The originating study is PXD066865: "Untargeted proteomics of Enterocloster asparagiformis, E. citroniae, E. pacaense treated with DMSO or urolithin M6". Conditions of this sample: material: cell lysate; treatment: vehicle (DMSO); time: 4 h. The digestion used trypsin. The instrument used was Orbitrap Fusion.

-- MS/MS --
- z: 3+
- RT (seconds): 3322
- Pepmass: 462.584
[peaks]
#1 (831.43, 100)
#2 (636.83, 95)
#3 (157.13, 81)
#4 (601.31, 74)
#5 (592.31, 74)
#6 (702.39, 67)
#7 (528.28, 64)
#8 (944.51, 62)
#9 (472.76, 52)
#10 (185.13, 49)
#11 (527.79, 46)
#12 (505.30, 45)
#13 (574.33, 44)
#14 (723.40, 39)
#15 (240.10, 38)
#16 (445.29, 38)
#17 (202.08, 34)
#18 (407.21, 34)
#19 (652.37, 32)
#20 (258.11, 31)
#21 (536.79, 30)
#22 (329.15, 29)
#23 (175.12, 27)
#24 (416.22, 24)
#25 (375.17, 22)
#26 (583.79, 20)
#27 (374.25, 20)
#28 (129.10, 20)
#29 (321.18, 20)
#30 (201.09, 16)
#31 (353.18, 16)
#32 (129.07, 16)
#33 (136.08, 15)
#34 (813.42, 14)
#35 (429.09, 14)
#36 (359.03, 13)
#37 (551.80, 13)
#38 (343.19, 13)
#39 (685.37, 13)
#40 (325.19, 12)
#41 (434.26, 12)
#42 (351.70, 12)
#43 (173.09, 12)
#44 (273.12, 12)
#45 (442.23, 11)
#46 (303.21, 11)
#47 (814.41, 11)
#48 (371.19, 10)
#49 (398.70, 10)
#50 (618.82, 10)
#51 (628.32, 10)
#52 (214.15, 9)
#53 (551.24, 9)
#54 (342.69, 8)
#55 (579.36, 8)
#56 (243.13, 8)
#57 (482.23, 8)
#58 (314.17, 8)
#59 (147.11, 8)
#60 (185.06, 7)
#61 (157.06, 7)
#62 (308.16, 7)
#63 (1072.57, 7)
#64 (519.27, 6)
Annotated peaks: 175.12: y1 +R | 303.21: y2 +K | 374.25: y3 +A | 445.29: y4 +A | 574.33: y5 +E | 702.39: y6 +Q | 351.70: y6++ | 831.43: y7 +E | 416.22: y7++ | 944.51: y8 +I | 472.76: y8++ | 1072.57: y9 +Q | 536.79: y9++ | 601.31: y10++ +E | 636.83: y11++ +A | 185.13: b2 +LA | 314.17: b3 +E | 442.23: b4 +Q | 685.37: y6-NH3 | 342.69: y6-H2O++ | 343.19: y6-NH3++ | 813.42: y7-H2O | 814.41: y7-NH3 | 407.21: y7-H2O++ | 527.79: y9-H2O++ | 528.28: y9-NH3++ | 592.31: y10-H2O++ | 628.32: y11-NH3++ | 157.13: a2 | 173.09: int AE-CO | 201.09: int AE | 240.10: int EQ-H2O | 243.13: int IE | 258.11: int EQ | 329.15: int AEQ | 353.18: int EQI-H2O | 371.19: int EQI
Peptide matches:
  LAEQIEQEAAKR	firm
Modified residues: none; Formula: C58H100N18O21; Calculated mass: 1384.7310 Da; Explained intensity: 75%; Species: [Clostridium] asparagiforme; Neutral mass: 1384.730 Da
Probable co-eluting peptide: SNAFAISSK, 2+, precursor 462.74. Ions: 147.11: y1 | 202.08: b2 | 273.12: b3 | 321.18: y3 | 434.26: y4 | 505.30: y5 | 652.37: y6 | 723.40: y7